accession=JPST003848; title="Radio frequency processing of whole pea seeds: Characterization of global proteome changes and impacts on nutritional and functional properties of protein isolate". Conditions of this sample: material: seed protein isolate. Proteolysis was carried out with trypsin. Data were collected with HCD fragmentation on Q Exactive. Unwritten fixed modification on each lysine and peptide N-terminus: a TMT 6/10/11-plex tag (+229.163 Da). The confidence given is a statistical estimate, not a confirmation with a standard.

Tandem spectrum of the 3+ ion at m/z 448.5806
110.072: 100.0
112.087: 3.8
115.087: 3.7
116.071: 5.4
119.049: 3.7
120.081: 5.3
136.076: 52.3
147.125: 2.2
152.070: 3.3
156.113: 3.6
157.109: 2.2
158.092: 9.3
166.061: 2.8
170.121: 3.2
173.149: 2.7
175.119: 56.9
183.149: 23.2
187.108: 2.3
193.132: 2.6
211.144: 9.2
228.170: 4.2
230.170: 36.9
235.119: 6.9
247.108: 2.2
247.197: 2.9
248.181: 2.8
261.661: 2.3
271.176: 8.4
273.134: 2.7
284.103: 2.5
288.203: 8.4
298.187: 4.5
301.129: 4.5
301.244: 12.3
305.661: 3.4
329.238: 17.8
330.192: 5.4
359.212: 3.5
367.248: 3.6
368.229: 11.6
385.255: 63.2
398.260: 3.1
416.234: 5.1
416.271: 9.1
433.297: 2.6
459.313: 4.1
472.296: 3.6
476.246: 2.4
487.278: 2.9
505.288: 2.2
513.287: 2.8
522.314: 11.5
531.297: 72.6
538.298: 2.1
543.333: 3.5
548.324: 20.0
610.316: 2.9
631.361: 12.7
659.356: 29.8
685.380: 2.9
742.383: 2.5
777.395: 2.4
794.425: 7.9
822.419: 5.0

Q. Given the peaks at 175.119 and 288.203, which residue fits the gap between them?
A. Taking the difference yields 113.084, in agreement with leucine or isoleucine (L/I), residue mass 113.084.

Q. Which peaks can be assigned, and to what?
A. 110.072 is imm. H, 112.087 is imm. R-NH3, 136.076 is imm. Y, 157.109 is y1-H2O, 158.092 is y1-NH3, 175.119 is y1, 183.149 is PI-CO internal, 193.132 is y3++, 211.144 is PI internal, 230.170 is intact tag, 235.119 is HP internal, 261.661 is y4++, 271.176 is y2-NH3, 273.134 is YH-CO internal, 288.203 is y2, 301.129 is YH internal, 301.244 is a1, 329.238 is b1, 367.248 is y3-H2O, 368.229 is y3-NH3, 385.255 is y3, 398.260 is b2-H2O, 416.271 is b2, 505.288 is y4-NH3, 513.287 is b3-H2O, 522.314 is y4, 531.297 is b3, 631.361 is a4, 659.356 is b4, 685.380 is y5, 794.425 is a5, 822.419 is b5

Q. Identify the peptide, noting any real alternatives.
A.
#1 VSDQYHPIR (99%)

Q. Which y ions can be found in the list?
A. y1, y2, y3, y4 and y5.

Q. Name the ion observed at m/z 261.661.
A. The signal at m/z 261.661 corresponds to y4++, namely the last 4 residues (HPIR), charge 2+.

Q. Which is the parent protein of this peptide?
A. E3 ubiquitin-protein ligase tom1 (KIW84_072506, A0A9D4VMD6, Pisum sativum), residues 281 to 289.